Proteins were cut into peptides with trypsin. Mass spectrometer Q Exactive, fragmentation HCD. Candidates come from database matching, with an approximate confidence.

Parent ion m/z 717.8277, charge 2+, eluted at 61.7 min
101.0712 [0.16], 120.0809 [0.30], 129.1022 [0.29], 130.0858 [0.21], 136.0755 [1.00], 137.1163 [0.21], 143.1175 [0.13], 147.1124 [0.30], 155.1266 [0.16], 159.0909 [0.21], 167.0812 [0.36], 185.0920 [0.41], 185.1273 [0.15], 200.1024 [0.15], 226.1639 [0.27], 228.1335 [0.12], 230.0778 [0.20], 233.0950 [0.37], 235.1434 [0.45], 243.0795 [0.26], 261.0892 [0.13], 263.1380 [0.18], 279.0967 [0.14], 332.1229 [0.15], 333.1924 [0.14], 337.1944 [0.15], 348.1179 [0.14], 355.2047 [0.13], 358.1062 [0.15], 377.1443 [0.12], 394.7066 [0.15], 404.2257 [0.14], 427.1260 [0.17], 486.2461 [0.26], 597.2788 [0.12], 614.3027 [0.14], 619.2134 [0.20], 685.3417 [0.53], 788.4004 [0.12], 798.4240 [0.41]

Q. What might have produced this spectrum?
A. EMDNFLAQMEAK[+8.0142] (firm, 99%)

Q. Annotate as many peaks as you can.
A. 101.0712: immonium Q | 120.0809: immonium F | 137.1163: y1-H2O | 155.1266: y1 | 226.1639: y2 | 233.0950: a2 | 243.0795: b2-H2O | 261.0892: b2 | 337.1944: y3-H2O | 348.1179: a3 | 355.2047: y3 | 358.1062: b3-H2O | 377.1443: int. DNF | 486.2461: y4 | 597.2788: y5-NH3 | 614.3027: y5 | 619.2134: b5-H2O | 685.3417: y6 | 798.4240: y7

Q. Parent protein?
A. DnaJ homolog subfamily C member 9 (DNAJC9, Q8WXX5), residues 230 to 241.

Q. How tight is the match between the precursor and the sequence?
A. theoretical_mz=717.8278; error=-0.1 ppm.

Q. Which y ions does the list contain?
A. y1, y2, y3, y4, y5, y6 and y7.

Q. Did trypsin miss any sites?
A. Zero.